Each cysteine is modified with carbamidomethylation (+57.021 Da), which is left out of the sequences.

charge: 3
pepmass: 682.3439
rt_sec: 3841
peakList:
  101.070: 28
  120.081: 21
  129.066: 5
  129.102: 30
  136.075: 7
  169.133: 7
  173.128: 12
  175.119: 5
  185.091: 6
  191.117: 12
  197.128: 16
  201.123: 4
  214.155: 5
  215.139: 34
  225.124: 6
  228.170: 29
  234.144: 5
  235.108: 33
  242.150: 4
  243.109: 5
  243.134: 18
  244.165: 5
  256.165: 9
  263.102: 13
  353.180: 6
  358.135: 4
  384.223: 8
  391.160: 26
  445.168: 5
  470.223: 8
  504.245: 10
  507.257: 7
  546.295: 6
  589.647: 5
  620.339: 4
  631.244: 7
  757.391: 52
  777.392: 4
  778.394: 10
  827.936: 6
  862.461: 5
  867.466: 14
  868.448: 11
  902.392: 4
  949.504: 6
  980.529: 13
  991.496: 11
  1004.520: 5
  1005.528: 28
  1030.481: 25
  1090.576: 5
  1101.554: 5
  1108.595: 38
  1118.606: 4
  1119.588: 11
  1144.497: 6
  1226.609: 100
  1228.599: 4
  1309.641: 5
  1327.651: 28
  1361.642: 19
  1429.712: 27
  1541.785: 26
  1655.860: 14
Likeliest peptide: DFQILTTPVGTDPNENRK, 90%
PTMs: none
Chemical formula: C88H141N25O31
Mass error: -6.2 ppm
Matched intensity: 47%
Bonds covered: 8 of 17
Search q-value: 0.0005
From protein: AT15718p (Pykl5, Q8MR79)
Species: Drosophila melanogaster
Precursor neutral mass: 2044.010 Da
Order not fixed by the main ion series: D1-F2, L5-T6, P8-V9, G10-D12, P13-N14, E15-K18
Peak annotations:
y11+ 1226.609
y6+ 757.391
a2+ 235.108
y1-H2O+ 129.102
y12+ 1327.651
Q immonium 101.070
b3+ 391.160
y14+ 1541.785
y9+ 1030.481
F immonium 120.081
b2+ 263.102
b4+ 504.245
int PVGTD 470.223
y4+ 546.295
y15++ 827.936
y12-H2O+ 1309.641
int NEN 358.135

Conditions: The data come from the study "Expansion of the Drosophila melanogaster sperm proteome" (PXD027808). Species sampled: Drosophila melanogaster. The sample: strain: w1118; material: sperm from seminal vesicles; time: 7 days old; medium: cornmeal medium. The proteins underwent trypsin digestion. Which instrument? Q Exactive.